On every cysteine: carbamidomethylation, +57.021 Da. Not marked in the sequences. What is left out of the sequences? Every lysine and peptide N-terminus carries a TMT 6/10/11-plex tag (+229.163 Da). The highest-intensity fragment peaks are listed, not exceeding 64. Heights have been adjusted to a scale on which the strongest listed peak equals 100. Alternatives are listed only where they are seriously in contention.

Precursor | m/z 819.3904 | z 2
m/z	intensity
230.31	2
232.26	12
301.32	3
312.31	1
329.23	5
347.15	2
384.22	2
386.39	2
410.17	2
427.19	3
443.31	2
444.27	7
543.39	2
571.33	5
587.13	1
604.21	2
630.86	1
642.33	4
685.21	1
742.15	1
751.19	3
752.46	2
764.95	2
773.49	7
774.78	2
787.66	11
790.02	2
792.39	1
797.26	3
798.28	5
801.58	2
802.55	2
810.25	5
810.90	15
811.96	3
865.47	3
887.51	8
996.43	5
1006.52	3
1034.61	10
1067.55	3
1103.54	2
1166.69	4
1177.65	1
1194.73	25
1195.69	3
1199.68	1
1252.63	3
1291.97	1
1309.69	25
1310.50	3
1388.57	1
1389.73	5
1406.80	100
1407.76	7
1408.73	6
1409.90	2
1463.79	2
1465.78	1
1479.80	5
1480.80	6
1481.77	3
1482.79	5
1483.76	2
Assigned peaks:
- 232.26: y2
- 347.15: y3
- 444.27: y4
- 604.21: y5
- 865.47: y7
- 996.43: y8
- 1067.55: y9
- 1252.63: y11
- 1309.69: y12
- 386.39: b2
- 443.31: b3
- 571.33: b4
- 642.33: b5
- 773.49: b6
- 887.51: b7
- 1034.61: b8
- 1194.73: b9
- 1406.80: b11
- 1463.79: b12
- 427.19: y4-17
- 1389.73: b11-17
- 301.32: a1
- 1006.52: a8
- 1166.69: a9
- 1310.50: y12 M+1
- 1407.76: b11 M+1
Candidate peptides:
1. VGGQAMNFCPN(deam)GR (99%)
PTMs: deamidation on N11
Molecular formula: C65[13C]4H109N20[15N]O21S2
Calculated mass: 1636.7653 Da
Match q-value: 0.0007
Protein: Cathepsin D (PAPYR_3404, A0ABQ8US88)
Position in protein: 1541-1553
Protein's organism: Paratrimastix pyriformis
Neutral mass: 1636.766 Da
Order taken from the database: none

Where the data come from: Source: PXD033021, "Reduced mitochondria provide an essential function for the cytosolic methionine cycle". Source species: Paratrimastix pyriformis. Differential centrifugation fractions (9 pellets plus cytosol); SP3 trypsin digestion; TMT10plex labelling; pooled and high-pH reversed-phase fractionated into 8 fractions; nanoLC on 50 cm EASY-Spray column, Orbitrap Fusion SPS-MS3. Experimental condition: material: cells; tmt channels: differential centrifugation subcellular fractions (LOPIT). Digestion enzyme: trypsin. Instrument: Orbitrap Fusion (fragmentation by CID). Fragments were measured at unit resolution, so match them within 0.5 m/z.